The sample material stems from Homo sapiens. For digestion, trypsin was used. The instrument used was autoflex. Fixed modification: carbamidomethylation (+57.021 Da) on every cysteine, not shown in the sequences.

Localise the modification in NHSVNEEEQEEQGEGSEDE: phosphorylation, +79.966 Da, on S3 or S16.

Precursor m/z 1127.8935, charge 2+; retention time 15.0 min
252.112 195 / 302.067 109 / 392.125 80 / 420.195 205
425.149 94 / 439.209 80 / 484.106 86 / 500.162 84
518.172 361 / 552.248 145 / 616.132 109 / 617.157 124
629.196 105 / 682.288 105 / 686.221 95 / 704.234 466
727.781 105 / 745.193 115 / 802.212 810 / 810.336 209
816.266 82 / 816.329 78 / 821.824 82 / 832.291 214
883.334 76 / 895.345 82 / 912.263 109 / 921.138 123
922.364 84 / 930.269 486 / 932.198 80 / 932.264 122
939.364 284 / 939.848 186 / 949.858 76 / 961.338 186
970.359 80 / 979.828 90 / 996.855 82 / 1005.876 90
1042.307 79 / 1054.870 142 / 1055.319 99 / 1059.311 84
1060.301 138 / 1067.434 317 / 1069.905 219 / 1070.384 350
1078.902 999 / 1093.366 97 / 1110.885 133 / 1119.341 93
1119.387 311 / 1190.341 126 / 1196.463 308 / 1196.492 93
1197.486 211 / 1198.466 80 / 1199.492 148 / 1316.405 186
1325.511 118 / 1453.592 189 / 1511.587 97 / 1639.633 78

For y7 at 802.212, y8 at 930.269 and b9 at 1067.434, S16 gives a match and placement on S3 gives none. Position of the modification: S16. Written out: NHSVNEEEQEEQGEGS(ph)EDE.

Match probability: 99%
What each peak is: 392.125 y3; 745.193 y6; 802.212 y7; 930.269 y8; 1059.311 y9; 1316.405 y11; 252.112 b2; 552.248 b5; 810.336 b7; 939.364 b8; 1067.434 b9; 1196.492 b10; 1325.511 b11; 1453.592 b12; 1639.633 b14; 996.855 b17++; 518.172 y5-H3PO4; 704.234 y7-H3PO4; 832.291 y8-H3PO4; 912.263 y8-H2O; 961.338 y9-H3PO4; 1042.307 y9-NH3; 420.195 b4-H2O; 922.364 b8-NH3; 883.334 b16-H3PO4++; 1078.902 precursor-H3PO4++; 1119.387 precursor-NH3++